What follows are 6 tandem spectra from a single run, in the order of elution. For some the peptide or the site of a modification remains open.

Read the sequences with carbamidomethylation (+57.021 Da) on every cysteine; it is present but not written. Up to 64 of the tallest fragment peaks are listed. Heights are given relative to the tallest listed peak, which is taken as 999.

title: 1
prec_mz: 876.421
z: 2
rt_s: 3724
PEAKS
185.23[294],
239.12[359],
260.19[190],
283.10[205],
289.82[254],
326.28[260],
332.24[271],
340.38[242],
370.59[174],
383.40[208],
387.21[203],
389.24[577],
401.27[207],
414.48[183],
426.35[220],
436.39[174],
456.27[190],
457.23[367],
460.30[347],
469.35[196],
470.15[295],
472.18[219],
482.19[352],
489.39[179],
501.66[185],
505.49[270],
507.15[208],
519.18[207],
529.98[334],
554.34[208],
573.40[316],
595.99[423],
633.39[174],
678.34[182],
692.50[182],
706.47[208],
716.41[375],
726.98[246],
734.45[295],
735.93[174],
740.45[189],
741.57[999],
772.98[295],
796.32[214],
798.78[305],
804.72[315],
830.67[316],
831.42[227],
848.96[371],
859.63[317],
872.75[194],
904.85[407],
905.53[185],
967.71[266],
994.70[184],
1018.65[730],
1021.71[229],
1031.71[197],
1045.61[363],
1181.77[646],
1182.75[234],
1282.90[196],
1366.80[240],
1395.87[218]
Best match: GAN[Deamidated]GGGGVYNYPALAGNAK, probability 90%
Cleavages seen: 9 of 18
Species: Deinococcus radiodurans
What each peak is: 741.57 [y8], 1018.65 [y10], 1181.77 [y11], 389.24 [y4], 904.85 [y9], 716.41 [b9-18], 460.30 [y5], 573.40 [y6], 734.45 [b9], 332.24 [y3], 340.38 [b5-18], 1182.75 [y11+i], 472.18 [b7], 706.47 [a9], 554.34 [b8-17], 283.10 [b4-18], 387.21 [a6]

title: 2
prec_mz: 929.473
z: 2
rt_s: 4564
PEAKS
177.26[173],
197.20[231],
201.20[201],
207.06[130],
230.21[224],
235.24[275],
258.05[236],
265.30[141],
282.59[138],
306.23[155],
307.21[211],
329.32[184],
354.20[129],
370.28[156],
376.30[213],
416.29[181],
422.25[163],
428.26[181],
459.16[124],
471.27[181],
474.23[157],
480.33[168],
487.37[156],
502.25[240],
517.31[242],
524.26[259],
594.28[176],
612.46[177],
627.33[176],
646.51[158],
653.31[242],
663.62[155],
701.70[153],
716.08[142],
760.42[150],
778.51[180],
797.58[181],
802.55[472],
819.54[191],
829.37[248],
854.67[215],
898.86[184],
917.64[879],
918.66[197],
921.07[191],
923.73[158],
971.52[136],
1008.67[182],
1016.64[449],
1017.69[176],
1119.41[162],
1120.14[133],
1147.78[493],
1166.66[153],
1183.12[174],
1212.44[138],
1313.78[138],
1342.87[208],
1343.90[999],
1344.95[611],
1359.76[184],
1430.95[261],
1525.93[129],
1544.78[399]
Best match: LSLNSPVMVN[Deamidated]GVETSPGR, probability 99%
Cleavages seen: 13 of 17
Species: Deinococcus radiodurans
What each peak is: 1343.90 [y13], 917.64 [y9], 1344.95 [y13+i], 1147.78 [y11], 802.55 [y8], 1016.64 [y10], 1544.78 [y15], 1430.95 [y14], 517.31 [y5], 201.20 [b2], 918.66 [y9+i], 329.32 [y3], 416.29 [y4], 428.26 [b4], 612.46 [b6], 1017.69 [y10+i], 923.73 [b9-18], 646.51 [y6], 487.37 [a5], 716.08 [y14^2]

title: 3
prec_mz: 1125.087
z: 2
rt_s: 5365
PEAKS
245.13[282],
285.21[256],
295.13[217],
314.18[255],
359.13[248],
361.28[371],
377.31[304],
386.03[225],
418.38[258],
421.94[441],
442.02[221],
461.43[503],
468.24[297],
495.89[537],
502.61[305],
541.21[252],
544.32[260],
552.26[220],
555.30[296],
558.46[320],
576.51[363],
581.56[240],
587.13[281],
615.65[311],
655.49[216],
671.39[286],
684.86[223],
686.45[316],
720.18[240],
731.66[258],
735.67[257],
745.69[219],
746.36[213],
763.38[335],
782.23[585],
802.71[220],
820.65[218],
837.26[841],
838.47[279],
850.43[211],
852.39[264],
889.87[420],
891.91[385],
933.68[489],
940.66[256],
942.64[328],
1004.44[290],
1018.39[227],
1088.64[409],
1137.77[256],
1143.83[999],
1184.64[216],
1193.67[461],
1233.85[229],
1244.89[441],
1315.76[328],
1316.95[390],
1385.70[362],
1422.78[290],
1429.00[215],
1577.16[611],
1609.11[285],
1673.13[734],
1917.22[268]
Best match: VFLTDPM[Oxidation]LATGGSANAAIQNLK isolated at M+1, probability 90%
Cleavages seen: 10 of 21
Species: Deinococcus radiodurans
What each peak is: 1143.83 [y12], 837.26 [y17^2], 1673.13 [y17], 461.43 [b4], 933.68 [b8], 1244.89 [y13], 576.51 [b5], 942.64 [y9], 1315.76 [y14], 558.46 [b5-18], 686.45 [y6], 615.65 [y5], 502.61 [y4], 1004.44 [b9], 802.71 [b7-18], 820.65 [b7], 655.49 [b6-18], 1429.00 [y15]

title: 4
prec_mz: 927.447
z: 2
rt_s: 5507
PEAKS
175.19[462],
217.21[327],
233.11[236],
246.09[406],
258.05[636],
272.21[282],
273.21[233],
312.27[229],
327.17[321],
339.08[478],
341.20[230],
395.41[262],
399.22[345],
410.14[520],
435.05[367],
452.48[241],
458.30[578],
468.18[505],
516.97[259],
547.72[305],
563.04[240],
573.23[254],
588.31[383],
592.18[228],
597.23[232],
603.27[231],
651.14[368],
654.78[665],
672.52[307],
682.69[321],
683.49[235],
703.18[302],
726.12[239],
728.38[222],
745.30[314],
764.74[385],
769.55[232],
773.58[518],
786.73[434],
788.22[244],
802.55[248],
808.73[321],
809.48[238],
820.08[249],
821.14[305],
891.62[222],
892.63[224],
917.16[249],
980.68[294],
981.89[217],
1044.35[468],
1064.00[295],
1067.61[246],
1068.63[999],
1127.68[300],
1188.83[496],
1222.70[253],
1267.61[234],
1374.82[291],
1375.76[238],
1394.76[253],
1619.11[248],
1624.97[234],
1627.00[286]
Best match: AWTDALQSNGLTDASFR isolated at M+1, probability 55%
What each peak is: 654.78 [y12^2], 258.05 [b2], 1044.35 [b10], 175.19 [y1], 980.68 [y9], 1067.61 [y10], 769.55 [b7-17], 341.20 [b3-18], 891.62 [y16^2]

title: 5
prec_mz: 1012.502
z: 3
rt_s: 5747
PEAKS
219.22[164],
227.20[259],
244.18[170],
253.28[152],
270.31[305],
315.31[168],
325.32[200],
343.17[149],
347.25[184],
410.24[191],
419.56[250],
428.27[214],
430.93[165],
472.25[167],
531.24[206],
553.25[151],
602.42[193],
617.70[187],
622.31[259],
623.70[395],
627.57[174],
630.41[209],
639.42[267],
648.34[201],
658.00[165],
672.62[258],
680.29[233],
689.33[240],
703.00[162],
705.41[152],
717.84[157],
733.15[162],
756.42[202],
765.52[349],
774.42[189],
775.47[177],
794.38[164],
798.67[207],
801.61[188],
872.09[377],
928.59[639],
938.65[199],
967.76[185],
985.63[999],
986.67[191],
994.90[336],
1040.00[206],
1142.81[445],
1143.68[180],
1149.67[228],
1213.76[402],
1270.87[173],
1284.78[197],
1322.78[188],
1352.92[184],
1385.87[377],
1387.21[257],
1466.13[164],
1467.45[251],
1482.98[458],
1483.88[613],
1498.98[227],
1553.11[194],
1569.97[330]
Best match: GGPATHLGFGADSLAISPDGATLYYAPTASR isolated at M+1, probability 90%
Cleavages seen: 11 of 30
Species: Deinococcus radiodurans
What each peak is: 928.59 [y8], 1482.98 [y14], 1142.81 [y10], 1213.76 [y11], 1385.87 [y13], 765.52 [y7], 1569.97 [y15], 1387.21 [b29^2], 602.42 [y6], 1352.92 [b15], 1143.68 [y10+i], 1270.87 [y12], 315.31 [y3-18]

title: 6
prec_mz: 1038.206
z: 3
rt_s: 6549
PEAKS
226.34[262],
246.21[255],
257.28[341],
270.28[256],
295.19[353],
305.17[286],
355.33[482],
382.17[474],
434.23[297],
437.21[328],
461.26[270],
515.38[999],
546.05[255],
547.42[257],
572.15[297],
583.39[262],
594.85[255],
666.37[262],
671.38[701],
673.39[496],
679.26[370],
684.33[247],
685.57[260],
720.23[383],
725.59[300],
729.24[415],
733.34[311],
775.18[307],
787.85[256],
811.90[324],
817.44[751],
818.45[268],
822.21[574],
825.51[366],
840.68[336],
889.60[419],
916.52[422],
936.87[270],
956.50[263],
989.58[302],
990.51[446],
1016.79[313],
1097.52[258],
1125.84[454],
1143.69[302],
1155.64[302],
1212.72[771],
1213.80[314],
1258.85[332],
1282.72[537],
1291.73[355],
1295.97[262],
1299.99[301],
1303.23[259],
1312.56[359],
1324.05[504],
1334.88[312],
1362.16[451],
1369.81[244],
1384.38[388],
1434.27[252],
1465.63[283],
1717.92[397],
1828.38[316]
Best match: none found

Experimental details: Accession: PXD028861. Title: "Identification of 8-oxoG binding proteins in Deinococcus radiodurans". The biological source of the sample is Deinococcus radiodurans R1 = ATCC 13939 = DSM 20539. The study searches for proteins in Deinococcus radiodurans that preferentially bind RNA carrying the oxidative lesion 8-oxoG. Whole-cell lysates were pulled down with biotinylated RNA oligonucleotides carrying 8-oxoG or unmodified guanine, and the bound proteins were identified by LC-MS/MS and compared between the two baits. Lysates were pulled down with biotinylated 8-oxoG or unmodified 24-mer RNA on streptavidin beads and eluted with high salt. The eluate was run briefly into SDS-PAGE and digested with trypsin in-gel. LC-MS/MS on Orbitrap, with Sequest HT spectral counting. Conditions of this sample: strain: R1 (ATCC 13939); material: whole-cell lysate; genotype: wild type; treatment: 8-oxoG-modified RNA bait; medium: TGY; time: harvested at OD600 0.8; extract: RNA affinity pull-down eluate. Proteins were cut into peptides with trypsin. Spectra were acquired by HCD fragmentation. Fragment masses are of low resolution, good to about 0.5 m/z.